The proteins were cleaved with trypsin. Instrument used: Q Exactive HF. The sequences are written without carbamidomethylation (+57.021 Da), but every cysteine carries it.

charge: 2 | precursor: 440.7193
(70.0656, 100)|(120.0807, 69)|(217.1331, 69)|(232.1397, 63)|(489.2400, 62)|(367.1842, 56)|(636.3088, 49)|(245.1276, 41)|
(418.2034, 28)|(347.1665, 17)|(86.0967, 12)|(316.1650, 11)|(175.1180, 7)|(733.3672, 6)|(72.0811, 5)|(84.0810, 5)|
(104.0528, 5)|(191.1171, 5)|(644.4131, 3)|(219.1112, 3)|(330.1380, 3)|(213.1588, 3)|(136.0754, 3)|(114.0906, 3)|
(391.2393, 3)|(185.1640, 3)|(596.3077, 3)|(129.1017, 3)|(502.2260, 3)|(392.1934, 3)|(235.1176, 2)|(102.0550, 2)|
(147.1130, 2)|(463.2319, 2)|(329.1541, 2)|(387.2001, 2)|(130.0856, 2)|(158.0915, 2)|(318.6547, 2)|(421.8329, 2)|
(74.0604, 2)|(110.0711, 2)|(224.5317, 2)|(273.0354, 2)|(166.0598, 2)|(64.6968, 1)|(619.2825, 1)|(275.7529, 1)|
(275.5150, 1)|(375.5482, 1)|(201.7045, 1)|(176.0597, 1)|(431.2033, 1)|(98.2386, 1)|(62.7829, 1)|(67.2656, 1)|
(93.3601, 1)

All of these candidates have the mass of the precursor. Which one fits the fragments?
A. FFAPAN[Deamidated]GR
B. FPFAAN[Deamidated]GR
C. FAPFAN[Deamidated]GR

FPFAAN[Deamidated]GR, option B. How many b and y ions does each candidate match? 7 for A, 12 for B and 9 for C.

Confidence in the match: secure
Ion assignments: 70.0656 [imm. P], 120.0807 [imm. F], 158.0915 [y1-17], 175.1180 [y1], 191.1171 [internal FA-28], 217.1331 [a2], 219.1112 [internal FA], 232.1397 [y2], 245.1276 [b2], 316.1650 [internal PFA], 318.6547 [y6^2], 329.1541 [y3-18], 330.1380 [y3-17], 347.1665 [y3], 367.1842 [y7^2], 387.2001 [internal PFAA], 392.1934 [b3], 418.2034 [y4], 463.2319 [b4], 489.2400 [y5], 502.2260 [internal PFAAN[Deamidated]], 619.2825 [y6-17], 636.3088 [y6], 733.3672 [y7]